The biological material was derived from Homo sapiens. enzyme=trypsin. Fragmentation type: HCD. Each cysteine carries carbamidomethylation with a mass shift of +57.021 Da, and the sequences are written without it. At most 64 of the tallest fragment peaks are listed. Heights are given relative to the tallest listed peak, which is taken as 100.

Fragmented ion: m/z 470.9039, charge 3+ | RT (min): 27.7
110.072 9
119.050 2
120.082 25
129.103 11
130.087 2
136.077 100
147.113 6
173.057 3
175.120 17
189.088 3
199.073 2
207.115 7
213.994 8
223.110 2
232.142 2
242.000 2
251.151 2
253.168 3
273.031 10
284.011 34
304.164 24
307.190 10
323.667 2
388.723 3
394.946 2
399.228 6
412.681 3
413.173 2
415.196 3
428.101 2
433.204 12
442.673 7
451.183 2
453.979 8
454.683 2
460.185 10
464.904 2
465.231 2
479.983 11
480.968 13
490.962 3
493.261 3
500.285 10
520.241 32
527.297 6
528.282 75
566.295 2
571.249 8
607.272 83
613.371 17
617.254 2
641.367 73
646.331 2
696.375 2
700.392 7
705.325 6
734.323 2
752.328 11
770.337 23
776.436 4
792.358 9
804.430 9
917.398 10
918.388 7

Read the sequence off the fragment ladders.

The neutral mass calculated from the precursor m/z 470.9039 and charge 3+ is 1409.690 Da.

y ladder, read from the C-terminal end, beginning with water plus a proton (19.018):
y1 175.120: +156.102 = R
y2 304.164: +129.044 = E
y3 433.204: +129.040 = E
y4 520.241: +87.037 = S
y5 607.272: +87.031 = S
y6 770.337: +163.065 = Y
From the last y ion to the whole peptide (MH+): 640.36 = an unresolved gap

The b series is read from the N-terminus and starts from a proton (1.007):
b ion 528.282: +527.275 = an unresolved gap
b ion 641.367: +113.085 = L/I
b ion 804.430: +163.063 = Y

These singly charged ions give only part of the sequence: (527.275 Da)LYSSEER. Leu and Ile weigh the same, so both are written L.

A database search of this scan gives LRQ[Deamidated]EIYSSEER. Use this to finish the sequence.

527.275: LRQ[Deamidated]E, 527.270 by calculation
Whole peptide: calculated 1409.679 Da, measured 1409.690.

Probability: 0.99
Identified fragments:
- immonium Y, 136.077
- y5, 607.272
- b4, 528.282
- b5, 641.367
- y4, 520.241
- y2, 304.164
- y6, 770.337
- a5, 613.371
- y1, 175.120
- y3, 433.204
- y6-H2O, 752.328
- a4, 500.285
- b6, 804.430
- a6, 776.436
- b2-NH3, 253.168
- y3-H2O, 415.196
- prec-NH3+++, 465.231
- prec-H2O+++, 464.904